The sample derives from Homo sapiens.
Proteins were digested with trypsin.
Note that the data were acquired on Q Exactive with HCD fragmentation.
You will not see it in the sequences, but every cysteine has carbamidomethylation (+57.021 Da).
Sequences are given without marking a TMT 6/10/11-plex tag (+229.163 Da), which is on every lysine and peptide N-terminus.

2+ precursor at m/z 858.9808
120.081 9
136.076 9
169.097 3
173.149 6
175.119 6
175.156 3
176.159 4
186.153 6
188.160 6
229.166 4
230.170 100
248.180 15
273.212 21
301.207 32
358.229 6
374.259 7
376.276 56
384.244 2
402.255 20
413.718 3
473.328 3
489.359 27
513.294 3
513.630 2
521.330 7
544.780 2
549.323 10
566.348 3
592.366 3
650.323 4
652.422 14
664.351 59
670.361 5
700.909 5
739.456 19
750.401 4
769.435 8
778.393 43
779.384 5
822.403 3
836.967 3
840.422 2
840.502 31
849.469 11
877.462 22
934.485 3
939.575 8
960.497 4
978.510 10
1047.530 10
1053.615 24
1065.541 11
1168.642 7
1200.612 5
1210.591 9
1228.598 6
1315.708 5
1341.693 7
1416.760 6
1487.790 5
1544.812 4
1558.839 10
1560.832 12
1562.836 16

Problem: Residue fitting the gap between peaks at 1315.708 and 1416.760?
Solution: The difference is 101.052, which corresponds to threonine (T), residue mass 101.048.

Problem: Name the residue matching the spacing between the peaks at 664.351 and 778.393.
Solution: Measured gap 114.042 versus residue mass 114.043: a match to asparagine (N).

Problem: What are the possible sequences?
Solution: ATFDNVTSYLK
How sure: almost certain

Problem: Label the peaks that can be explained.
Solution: 376.28 = y(1)+, 489.36 = y(2)+, 652.42 = y(3)+, 739.46 = y(4)+, 840.50 = y(5)+, 939.58 = y(6)+, 1053.62 = y(7)+, 1168.64 = y(8)+, 1315.71 = y(9)+, 1416.76 = y(10)+, 301.21 = b(1)+, 402.26 = b(2)+, 549.32 = b(3)+, 664.35 = b(4)+, 778.39 = b(5)+, 877.46 = b(6)+, 978.51 = b(7)+, 1065.54 = b(8)+, 1228.60 = b(9)+, 1341.69 = b(10)+, 384.24 = b(2)-H2O+, 960.50 = b(7)-H2O+, 1047.53 = b(8)-H2O+, 1210.59 = b(9)-H2O+, 273.21 = a(1)+, 374.26 = a(2)+, 521.33 = a(3)+, 750.40 = a(5)+, 849.47 = a(6)+, 1200.61 = a(9)+, 120.08 = immonium F, 136.08 = immonium Y, 230.17 = intact tag

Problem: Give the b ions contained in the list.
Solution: b1, b2, b3, b4, b5, b6, b7, b8, b9 and b10.

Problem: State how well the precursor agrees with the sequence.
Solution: The error is -1.7 ppm relative to the theoretical m/z of 858.9823.

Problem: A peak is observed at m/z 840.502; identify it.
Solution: At m/z 840.502: y(5)+, corresponding to the last 5 residues (TSYLK), charge 1+.